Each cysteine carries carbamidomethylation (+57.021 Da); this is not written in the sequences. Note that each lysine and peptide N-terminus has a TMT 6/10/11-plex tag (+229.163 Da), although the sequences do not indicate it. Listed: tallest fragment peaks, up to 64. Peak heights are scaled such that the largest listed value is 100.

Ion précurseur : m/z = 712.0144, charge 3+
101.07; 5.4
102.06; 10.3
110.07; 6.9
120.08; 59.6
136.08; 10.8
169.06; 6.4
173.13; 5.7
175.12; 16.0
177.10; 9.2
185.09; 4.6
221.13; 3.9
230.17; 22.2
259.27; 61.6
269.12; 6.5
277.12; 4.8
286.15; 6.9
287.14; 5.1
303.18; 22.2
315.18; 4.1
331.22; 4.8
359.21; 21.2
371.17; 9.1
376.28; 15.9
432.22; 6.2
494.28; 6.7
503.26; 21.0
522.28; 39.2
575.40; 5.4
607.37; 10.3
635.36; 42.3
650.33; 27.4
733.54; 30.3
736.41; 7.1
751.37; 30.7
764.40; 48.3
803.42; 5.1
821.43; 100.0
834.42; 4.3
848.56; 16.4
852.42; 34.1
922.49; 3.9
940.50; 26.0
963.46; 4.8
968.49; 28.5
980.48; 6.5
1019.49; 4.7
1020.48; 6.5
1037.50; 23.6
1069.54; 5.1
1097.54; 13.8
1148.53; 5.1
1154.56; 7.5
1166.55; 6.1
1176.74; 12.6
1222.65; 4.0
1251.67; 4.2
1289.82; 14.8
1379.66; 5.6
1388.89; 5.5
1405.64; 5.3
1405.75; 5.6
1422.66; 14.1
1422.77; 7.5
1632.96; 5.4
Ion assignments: 175.12 [y1]; 303.18 [y2]; 432.22 [y3]; 503.26 [y4]; 650.33 [y5]; 751.37 [y6]; 852.42 [y7]; 980.48 [y8]; 1037.50 [y9]; 1166.55 [y10]; 359.21 [b1]; 522.28 [b2]; 635.36 [b3]; 764.40 [b4]; 821.43 [b5]; 968.49 [b6]; 1097.54 [b7]; 1154.56 [b8]; 286.15 [y2-17]; 834.42 [y7-18]; 963.46 [y8-17]; 1019.49 [y9-18]; 1020.48 [y9-17]; 1148.53 [y10-18]; 803.42 [b5-18]; 331.22 [a1]; 494.28 [a2]; 607.37 [a3]; 736.41 [a4]; 940.50 [a6]; 1069.54 [a7]; 269.12 [int GQT-18]; 277.12 [int FE]; 287.14 [int GQT]; 101.07 [immonium Q]; 102.06 [immonium E]; 120.08 [immonium F]; 136.08 [immonium Y]; 230.17 [whole tag]
Sequences that fit: {"EYLEGFEGQTTFAEQR": "very high, 99%"}
Elemental formula: C92[13C]4H141N22[15N]O32
Matched intensity: 73%
Bond coverage: 15 of 15
Measured neutral mass: 2133.021 Da
Order not fixed by the main ion series: none

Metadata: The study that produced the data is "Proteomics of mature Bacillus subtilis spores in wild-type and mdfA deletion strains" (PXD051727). Organism of origin: Bacillus subtilis PY79. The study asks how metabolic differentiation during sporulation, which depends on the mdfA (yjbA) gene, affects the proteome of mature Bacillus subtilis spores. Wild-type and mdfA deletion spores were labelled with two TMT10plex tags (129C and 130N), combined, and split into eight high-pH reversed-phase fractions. The sample was digested using trypsin. Acquisition instrument: Orbitrap Fusion.